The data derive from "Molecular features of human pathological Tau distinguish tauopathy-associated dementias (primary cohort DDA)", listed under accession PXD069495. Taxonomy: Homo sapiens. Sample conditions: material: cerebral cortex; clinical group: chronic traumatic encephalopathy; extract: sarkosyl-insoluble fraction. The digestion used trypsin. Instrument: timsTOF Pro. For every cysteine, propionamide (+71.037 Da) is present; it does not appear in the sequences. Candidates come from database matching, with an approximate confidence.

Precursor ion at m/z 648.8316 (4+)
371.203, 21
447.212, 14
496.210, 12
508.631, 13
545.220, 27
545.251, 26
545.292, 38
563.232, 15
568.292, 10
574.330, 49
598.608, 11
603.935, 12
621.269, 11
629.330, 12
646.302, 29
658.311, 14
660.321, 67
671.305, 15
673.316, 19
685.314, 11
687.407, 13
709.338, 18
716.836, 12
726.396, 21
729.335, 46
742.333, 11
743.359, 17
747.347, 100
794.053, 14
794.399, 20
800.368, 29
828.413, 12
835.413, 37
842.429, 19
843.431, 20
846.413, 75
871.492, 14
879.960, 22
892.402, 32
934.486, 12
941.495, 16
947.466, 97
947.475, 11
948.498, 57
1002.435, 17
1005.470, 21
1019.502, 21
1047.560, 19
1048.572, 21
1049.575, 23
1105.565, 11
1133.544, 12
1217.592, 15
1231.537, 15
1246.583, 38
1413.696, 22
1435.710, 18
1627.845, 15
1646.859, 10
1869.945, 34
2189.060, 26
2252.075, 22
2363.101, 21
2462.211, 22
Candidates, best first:
1. IVGAPMHDLLLWNNATVTTCHSK	very high, 99%
PTMs: only the fixed ones | Chemical formula: C114H182N32O33S2 | Precursor error: -0.6 ppm | Explained intensity: 42% | Cleavages seen: 12 of 22 | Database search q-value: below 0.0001 | Protein's organism: Homo sapiens | Order not fixed by the main ion series: I1-V2, G3-A4, P5-L9, N13-A15, H21-K23
Ion assignments: y3 = 371.203 | y4 = 545.251 | y5 = 646.302 | y12++ = 716.836 | y6-H2O = 729.335 | y6 = 747.347 | y21+++ = 794.053 | y7-H2O = 828.413 | y7 = 846.413 | b9 = 934.486 | y8 = 947.466 | b10 = 1047.560 | b10 13C = 1048.572 | b10 13C2 = 1049.575 | y11 = 1246.583 | b15-H2O = 1627.845 | y16-NH3 = 1869.945 | y19 = 2252.075 | y21-NH3 = 2363.101 | y22-NH3 = 2462.211